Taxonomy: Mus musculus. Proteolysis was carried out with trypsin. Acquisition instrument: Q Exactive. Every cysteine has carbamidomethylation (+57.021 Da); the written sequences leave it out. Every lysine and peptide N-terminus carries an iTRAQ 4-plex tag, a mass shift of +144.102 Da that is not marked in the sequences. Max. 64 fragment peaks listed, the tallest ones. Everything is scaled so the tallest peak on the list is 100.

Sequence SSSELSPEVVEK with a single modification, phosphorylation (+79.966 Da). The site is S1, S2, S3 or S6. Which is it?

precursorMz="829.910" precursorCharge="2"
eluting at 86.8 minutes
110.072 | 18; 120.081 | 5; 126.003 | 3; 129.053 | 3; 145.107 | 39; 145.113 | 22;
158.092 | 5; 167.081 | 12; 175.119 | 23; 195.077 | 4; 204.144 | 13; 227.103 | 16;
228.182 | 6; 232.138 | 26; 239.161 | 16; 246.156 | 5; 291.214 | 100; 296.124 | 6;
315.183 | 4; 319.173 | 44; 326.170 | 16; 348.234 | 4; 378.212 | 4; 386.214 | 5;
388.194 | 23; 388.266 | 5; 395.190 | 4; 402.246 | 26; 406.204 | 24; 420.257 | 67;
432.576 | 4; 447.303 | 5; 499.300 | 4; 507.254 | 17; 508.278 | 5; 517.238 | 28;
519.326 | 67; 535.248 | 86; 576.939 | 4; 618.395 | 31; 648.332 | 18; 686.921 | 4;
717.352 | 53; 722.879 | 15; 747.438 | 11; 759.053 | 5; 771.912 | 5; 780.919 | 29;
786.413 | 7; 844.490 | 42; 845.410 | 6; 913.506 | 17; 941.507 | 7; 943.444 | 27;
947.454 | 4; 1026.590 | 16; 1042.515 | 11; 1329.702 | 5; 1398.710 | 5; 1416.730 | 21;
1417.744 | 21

The site turns out to be S6: SSSELS(+79.97)PEVVEK. ion(s): b(3) at 406.204, b(4) at 535.248 and b(5) at 648.332 | fits: S6 | does not fit: S3. The site that agrees with b(2) at 319.173, b(3) at 406.204 and b(4) at 535.248 is S6 and not S2. The ion evidence from b(1) at 232.138, b(2) at 319.173 and b(4) at 535.248 matches a modified S6 and not a modification on S1.

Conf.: 99%
Peak labels:
| m/z | ion |
|---|---|
| 291.214 | y(1) |
| 535.248 | b(4) |
| 420.257 | y(2) |
| 519.326 | y(3) |
| 717.352 | b(6)-H3PO4 |
| 319.173 | b(2) |
| 844.490 | y(6) |
| 145.107 | tag ion |
| 618.395 | y(4) |
| 780.919 | p-H3PO4++ |
| 517.238 | b(4)-H2O |
| 943.444 | b(8)-H3PO4 |
| 232.138 | b(1) |
| 402.246 | y(2)-H2O |
| 406.204 | b(3) |
| 388.194 | b(3)-H2O |
| 648.332 | b(5) |
| 507.254 | a(4) |
| 913.506 | y(7)-H3PO4 |
| 1026.590 | y(8)-H3PO4 |
| 326.170 | PEV internal |
| 227.103 | PE internal |
| 204.144 | a(1) |
| 1042.515 | b(9)-H3PO4 |
| 747.438 | y(5) |
| 1329.702 | y(11)-H3PO4 |
| 378.212 | a(3) |